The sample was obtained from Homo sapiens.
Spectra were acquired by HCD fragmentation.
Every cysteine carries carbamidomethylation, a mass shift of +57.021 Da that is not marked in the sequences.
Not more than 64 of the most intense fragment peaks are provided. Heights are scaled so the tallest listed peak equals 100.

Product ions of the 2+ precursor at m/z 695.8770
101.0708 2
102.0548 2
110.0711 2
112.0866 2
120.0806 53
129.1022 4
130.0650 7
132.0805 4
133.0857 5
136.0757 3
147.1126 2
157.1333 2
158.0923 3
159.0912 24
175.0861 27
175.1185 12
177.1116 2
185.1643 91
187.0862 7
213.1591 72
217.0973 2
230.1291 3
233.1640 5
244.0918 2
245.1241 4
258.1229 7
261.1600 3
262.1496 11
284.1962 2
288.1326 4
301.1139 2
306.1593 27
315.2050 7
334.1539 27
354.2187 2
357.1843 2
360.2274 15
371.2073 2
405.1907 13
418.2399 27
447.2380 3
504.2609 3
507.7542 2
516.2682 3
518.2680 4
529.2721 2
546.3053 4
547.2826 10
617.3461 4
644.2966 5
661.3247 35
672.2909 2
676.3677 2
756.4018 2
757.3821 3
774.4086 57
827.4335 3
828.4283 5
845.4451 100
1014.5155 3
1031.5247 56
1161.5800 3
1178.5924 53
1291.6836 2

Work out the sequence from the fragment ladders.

For the precursor at m/z 695.8770 in charge state 2+, the neutral mass is 1389.739 Da.

We read the y series from the C-terminus, starting from water plus a proton (19.018):
y1 175.1185: +156.1007 = R
y2 262.1496: +87.0311 = S
y 418.2399: +156.0903 = possibly R, or G + V (order not shown)
y 547.2826: +129.0427 = E
y 661.3247: +114.0421 = N
y 774.4086: +113.0839 = L/I
y 845.4451: +71.0365 = A
y 1031.5247: +186.0796 = W
y 1178.5924: +147.0677 = F
y 1291.6836: +113.0912 = L/I
Last y ion to MH+: 99.06 = V

Stepping through the b ions from the N-terminus, beginning from a proton (1.007):
b2 213.1591: +212.1518 = possibly L/I + V (order not shown)
b3 360.2274: +147.0683 = F
b4 546.3053: +186.0779 = W
b5 617.3461: +71.0408 = A

Sequence with mass gaps: VLFWALNE<156.0903>SR. L = Leu or Ile.

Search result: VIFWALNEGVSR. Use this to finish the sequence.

Gap 156.0903 -> GV (156.090)
The peptide's calculated mass is 1389.740 Da.

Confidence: very high
Assignments:
y1 175.12
y2 262.15
y4 418.24
y5 547.28
y6 661.32
y7 774.41
y8 845.45
y9 1031.52
y9 2+ 516.27
y10 1178.59
y11 1291.68
b2 213.16
b3 360.23
b4 546.31
b5 617.35
y1-NH3 158.09
y2-NH3 245.12
y5-H2O 529.27
y6-NH3 644.30
y7-H2O 756.40
y7-NH3 757.38
y9-NH3 2+ 507.75
a2 185.16
int. WA-CO 230.13
int. IF-CO 233.16
int. NE 244.09
int. WA 258.12
int. IF 261.16
int. NEG 301.11
int. FW-CO 306.16
int. FW 334.15
int. WAL 371.21
int. FWA 405.19
int. IFW 447.24
Imm-E 102.05
Imm-R-NH3 112.09
Imm-F 120.08
Imm-W 159.09